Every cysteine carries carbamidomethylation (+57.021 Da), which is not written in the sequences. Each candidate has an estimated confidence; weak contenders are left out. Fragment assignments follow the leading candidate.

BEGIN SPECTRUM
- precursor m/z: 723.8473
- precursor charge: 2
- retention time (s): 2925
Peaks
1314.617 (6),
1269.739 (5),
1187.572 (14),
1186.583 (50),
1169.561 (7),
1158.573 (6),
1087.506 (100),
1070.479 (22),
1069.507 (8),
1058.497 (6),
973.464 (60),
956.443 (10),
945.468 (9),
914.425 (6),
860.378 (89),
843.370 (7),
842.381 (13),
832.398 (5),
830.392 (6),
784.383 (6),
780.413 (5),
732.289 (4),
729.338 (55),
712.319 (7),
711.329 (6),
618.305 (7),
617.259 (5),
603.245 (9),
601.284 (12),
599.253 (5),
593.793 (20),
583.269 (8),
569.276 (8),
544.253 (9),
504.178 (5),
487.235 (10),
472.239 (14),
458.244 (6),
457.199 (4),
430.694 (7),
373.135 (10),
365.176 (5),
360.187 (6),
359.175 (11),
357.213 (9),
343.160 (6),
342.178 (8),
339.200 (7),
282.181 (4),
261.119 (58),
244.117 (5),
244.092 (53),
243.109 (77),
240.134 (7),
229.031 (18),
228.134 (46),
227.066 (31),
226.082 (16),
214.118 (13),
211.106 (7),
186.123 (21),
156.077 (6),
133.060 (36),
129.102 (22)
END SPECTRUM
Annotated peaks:
- y1 +N, 133.06
- y2 +Q, 261.12
- y3 +V, 360.19
- b3 +KEV, 357.21
- b4 +D, 472.24
- b5 +E, 601.28
- b6 +Q, 729.34
- b6^2, 365.18
- b7 +M, 860.38
- b7^2, 430.69
- b8 +L, 973.46
- b8^2, 487.24
- b9 +N, 1087.51
- b9^2, 544.25
- b10 +V, 1186.58
- b10^2, 593.79
- b11 +Q, 1314.62
- y2-H2O, 243.11
- y2-NH3, 244.09
- y3-H2O, 342.18
- y3-NH3, 343.16
- y4-NH3, 457.20
- b2-H2O, 240.13
- b3-H2O, 339.20
- b5-H2O, 583.27
- b6-H2O, 711.33
- b6-NH3, 712.32
- b7-H2O, 842.38
- b8-NH3, 956.44
- b9-H2O, 1069.51
- b9-NH3, 1070.48
- b10-NH3, 1169.56
- a8, 945.47
- a10, 1158.57
- int NV-CO, 186.12
- int NV, 214.12
- int LN, 228.13
- int MLN, 359.18
- int DEQ, 373.14
- int MLNV, 458.24
- int DEQM, 504.18
Plausible peptides:
- KEVDEQMLNVQN (confidence 99%)
Formula: C59H99N17O23S
Calculated mass: 1445.6820 Da
Precursor error: -1.4 ppm
Backbone bonds with an ion: 9 of 11
Neutral mass: 1445.680 Da

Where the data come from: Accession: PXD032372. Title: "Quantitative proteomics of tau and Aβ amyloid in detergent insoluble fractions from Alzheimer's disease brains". This sample is of Homo sapiens origin. Proteolytic enzyme: Lys-N. Fragmentation by HCD; spectra measured on Orbitrap Eclipse.